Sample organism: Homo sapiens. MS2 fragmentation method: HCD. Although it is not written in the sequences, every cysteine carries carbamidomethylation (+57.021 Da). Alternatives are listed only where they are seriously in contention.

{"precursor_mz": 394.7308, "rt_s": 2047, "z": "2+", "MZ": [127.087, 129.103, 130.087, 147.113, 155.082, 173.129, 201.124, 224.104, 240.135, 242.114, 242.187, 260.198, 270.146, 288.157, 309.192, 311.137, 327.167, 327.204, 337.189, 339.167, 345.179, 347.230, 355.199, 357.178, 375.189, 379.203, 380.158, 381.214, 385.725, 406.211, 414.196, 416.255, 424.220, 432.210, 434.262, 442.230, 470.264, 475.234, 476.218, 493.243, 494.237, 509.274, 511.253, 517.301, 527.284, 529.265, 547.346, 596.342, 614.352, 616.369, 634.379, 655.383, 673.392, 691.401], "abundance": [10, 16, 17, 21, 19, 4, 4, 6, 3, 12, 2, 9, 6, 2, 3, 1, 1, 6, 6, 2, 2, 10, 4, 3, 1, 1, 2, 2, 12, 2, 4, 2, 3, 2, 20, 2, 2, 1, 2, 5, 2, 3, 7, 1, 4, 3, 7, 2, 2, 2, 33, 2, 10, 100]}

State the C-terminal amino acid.
Lysine (K)

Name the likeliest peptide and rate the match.
1) PGSISSLK: confident

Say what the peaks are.
147.113 = y1 | 260.198 = y2 | 347.230 = y3 | 434.262 = y4 | 547.346 = y5 | 634.379 = y6 | 691.401 = y7 | 155.082 = b2 | 242.114 = b3 | 355.199 = b4 | 442.230 = b5 | 529.265 = b6 | 129.103 = y1-H2O | 130.087 = y1-NH3 | 242.187 = y2-H2O | 416.255 = y4-H2O | 616.369 = y6-H2O | 673.392 = y7-H2O | 224.104 = b3-H2O | 337.189 = b4-H2O | 424.220 = b5-H2O | 511.253 = b6-H2O | 127.087 = a2 | 327.204 = a4 | 385.725 = prec-H2O++ | 173.129 = SI-CO internal | 201.124 = SI internal | 270.146 = SIS-H2O internal | 288.157 = SIS internal | 345.179 = GSIS internal | 375.189 = SISS internal